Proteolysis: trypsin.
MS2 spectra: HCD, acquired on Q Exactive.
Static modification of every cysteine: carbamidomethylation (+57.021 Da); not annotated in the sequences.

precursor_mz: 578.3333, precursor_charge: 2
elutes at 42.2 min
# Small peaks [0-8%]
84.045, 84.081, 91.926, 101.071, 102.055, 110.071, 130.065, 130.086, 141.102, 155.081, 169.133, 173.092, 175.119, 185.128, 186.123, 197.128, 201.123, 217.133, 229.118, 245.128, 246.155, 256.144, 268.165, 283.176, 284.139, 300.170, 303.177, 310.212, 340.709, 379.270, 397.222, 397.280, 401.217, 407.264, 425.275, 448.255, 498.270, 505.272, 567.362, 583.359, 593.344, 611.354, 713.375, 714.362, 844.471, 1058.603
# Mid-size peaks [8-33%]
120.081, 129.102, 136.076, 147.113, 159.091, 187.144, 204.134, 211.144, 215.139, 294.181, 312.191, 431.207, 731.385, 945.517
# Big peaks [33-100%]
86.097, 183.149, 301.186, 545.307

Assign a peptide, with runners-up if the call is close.
PITIWPFPGK [highly likely]; else LPTWLVRDR [less likely]
Another sequence also explains some of the peaks.

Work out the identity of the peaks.
84.08 [K-NH3 immonium], 86.10 [L/I immonium], 120.08 [F immonium], 129.10 [y1-H2O+], 130.09 [y1-NH3+], 147.11 [y1+], 155.08 [int PG], 159.09 [W immonium], 183.15 [a2+], 186.12 [y2-H2O+], 187.14 [int IT-CO], 197.13 [int IT-H2O], 204.13 [y2+], 211.14 [b2+], 215.14 [int IT], 217.13 [int PF-CO], 245.13 [int PF], 256.14 [int WP-CO], 283.18 [y3-H2O+], 284.14 [int WP], 294.18 [b3-H2O+], 300.17 [int IW], 301.19 [y3+], 312.19 [b3+], 397.22 [int IWP], 397.28 [a4+], 401.22 [int TIW], 407.26 [b4-H2O+], 425.28 [b4+], 431.21 [int WPF], 448.26 [y4+], 498.27 [int TIWP], 545.31 [y5+], 583.36 [a5+], 593.34 [b5-H2O+], 611.35 [b5+], 714.36 [y6-NH3+], 731.39 [y6+], 844.47 [y7+], 945.52 [y8+], 1058.60 [y9+]

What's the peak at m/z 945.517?
What appears at m/z 945.517 is y8+, namely the last 8 residues (TIWPFPGK), charge 1+.

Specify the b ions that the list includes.
b2, b3, b4 and b5.